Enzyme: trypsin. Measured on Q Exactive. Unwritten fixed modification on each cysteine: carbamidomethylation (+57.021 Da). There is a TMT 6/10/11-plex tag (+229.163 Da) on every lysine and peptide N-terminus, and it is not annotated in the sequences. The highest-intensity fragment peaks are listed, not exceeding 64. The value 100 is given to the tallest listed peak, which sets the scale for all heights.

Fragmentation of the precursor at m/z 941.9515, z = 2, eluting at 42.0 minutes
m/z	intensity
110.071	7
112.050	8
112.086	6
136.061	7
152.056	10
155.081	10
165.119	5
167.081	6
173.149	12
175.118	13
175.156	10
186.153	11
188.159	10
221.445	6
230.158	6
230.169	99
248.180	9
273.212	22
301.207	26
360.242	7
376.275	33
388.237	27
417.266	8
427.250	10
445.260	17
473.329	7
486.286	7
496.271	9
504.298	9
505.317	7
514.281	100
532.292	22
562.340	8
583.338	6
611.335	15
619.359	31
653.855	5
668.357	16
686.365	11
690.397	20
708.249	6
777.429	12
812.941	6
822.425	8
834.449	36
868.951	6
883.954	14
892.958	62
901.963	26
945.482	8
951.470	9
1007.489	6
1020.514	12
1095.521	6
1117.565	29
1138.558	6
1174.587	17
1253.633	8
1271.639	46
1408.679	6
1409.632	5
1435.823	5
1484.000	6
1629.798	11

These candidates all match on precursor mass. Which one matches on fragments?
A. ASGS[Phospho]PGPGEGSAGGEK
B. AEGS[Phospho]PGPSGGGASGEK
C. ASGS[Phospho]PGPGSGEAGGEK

Option A: ASGS[Phospho]PGPGEGSAGGEK. Matches among the b and y ions: 14 for A, 6 for B and 12 for C.

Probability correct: 99%
Peak identities: y1 = 376.275, y2 = 505.317, y3 = 562.340, y4 = 619.359, y5 = 690.397, y6 = 777.429, y7 = 834.449, y9 = 1020.514, y10 = 1117.565, y11 = 1174.587, y12 = 1271.639, b1 = 301.207, b2 = 388.237, b3 = 445.260, y8-18 = 945.482, y12-18 = 1253.633, b3-18 = 427.250, b4-98 = 514.281, b5-98 = 611.335, b6-98 = 668.357, b8-98 = 822.425, b9-98 = 951.470, b11-98 = 1095.521, a1 = 273.212, a2 = 360.242, a3 = 417.266, precursor-98^2+ = 892.958, internal-PG = 155.081, tag ion = 230.169